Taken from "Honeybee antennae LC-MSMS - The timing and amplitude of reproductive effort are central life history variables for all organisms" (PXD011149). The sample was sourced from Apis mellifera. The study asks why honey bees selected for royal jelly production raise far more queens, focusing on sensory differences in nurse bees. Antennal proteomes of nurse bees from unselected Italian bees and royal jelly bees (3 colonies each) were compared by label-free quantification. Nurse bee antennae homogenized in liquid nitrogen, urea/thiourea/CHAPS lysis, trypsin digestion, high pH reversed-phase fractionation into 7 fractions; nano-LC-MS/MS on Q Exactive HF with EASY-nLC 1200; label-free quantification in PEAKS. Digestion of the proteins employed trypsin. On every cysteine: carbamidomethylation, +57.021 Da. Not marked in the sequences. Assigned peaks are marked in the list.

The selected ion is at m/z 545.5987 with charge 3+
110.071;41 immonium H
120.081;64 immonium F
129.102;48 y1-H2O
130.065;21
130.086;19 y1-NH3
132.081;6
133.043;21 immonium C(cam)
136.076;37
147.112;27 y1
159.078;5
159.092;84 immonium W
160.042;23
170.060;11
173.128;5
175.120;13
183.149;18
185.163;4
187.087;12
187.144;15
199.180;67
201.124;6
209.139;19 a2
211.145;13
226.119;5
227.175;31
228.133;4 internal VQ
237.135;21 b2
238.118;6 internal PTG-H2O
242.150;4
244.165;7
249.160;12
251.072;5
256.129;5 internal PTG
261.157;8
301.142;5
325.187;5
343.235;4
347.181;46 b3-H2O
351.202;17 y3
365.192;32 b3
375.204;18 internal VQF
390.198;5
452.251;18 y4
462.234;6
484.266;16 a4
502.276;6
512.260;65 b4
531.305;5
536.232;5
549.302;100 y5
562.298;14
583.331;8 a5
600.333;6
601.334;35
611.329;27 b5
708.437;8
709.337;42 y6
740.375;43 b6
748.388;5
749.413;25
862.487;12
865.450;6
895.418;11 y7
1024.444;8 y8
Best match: HVQFVEWCPTGFK - near certain
Mods: only the fixed ones
Chemical formula: C77H107N19O19S
Monoisotopic mass: 1633.7711 Da
Bond coverage: 10 of 12
Precursor neutral mass: 1633.774 Da
Stretches of unproven order: H1-V2, G11-F12